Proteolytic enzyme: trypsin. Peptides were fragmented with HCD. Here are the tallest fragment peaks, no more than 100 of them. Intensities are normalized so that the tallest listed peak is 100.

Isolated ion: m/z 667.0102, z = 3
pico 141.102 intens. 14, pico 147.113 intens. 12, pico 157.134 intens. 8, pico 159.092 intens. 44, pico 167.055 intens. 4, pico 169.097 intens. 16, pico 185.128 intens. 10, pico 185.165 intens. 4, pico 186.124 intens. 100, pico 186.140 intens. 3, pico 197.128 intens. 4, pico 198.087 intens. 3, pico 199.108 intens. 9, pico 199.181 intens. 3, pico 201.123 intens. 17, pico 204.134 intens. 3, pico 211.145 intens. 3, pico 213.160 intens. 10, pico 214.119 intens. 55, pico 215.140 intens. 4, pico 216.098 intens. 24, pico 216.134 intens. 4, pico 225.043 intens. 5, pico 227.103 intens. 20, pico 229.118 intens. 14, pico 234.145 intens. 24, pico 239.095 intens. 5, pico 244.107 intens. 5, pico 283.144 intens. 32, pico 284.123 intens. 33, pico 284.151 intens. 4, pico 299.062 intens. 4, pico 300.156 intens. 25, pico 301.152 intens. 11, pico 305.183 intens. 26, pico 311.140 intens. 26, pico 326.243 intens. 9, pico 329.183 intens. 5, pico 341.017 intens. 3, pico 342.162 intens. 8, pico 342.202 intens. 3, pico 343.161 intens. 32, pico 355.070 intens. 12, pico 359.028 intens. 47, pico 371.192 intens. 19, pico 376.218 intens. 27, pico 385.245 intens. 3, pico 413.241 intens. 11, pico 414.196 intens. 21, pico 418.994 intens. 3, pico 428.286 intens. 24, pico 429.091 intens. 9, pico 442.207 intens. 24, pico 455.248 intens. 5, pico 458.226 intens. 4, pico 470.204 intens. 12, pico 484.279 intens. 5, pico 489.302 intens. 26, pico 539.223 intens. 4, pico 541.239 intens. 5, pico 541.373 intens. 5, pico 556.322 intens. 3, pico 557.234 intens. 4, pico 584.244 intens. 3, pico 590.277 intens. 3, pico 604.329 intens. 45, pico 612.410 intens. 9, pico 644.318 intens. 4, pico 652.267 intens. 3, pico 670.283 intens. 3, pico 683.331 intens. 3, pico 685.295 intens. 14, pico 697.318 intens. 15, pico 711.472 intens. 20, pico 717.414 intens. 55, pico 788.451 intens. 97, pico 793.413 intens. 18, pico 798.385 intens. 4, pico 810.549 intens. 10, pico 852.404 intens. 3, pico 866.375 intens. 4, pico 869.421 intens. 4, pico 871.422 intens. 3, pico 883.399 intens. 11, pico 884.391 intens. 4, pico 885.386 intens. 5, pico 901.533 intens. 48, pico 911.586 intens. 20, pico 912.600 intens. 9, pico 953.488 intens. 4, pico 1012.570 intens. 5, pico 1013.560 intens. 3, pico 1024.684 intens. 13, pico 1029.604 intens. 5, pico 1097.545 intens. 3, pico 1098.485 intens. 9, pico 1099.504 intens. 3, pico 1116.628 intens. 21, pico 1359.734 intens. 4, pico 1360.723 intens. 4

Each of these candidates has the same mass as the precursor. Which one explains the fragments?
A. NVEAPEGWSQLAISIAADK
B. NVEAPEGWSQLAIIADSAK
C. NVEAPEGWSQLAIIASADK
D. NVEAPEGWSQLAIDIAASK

Answer: D
Count of matched b and y ions: 15 for A, 16 for B, 15 for C and 19 for D.

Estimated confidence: 0.99
Peak identities: AP-CO internal (141.102); y1 (147.113); LA-CO internal (157.134); W immonium (159.092); AP internal (169.097); LA internal (185.128); a2 (186.124); SQ-H2O internal (198.087); PE-CO internal (199.108); VE-CO internal (201.123); b2 (214.119); SQ internal (216.098); y2-H2O (216.134); PE internal (227.103); VE internal (229.118); y2 (234.145); GW internal (244.107); PEG internal (284.123); VEA internal (300.156); y3 (305.183); SQL internal (329.183); IDI internal (342.202); b3 (343.161); DIAA internal (371.192); y4 (376.218); LAID internal (413.241); b4 (414.196); PEGW internal (470.204); y5 (489.302); PEGWS internal (557.234); y6 (604.329); PEGWSQ internal (685.295); b7 (697.318); y7 (717.414); y8 (788.451); y15 2+ (793.413); b8-NH3 (866.375); b8 (883.399); y9 (901.533); y10-NH3 (1012.570); y10 (1029.604); b10 (1098.485); y11 (1116.628); y13 (1359.734)
Probable co-eluting peptide: FYITVVALPLAK, 2+, precursor 667.91. Ions: b2 (311.140); y4 (428.286); y5 (541.373); y6 (612.410); y7 (711.472); y8 (810.549)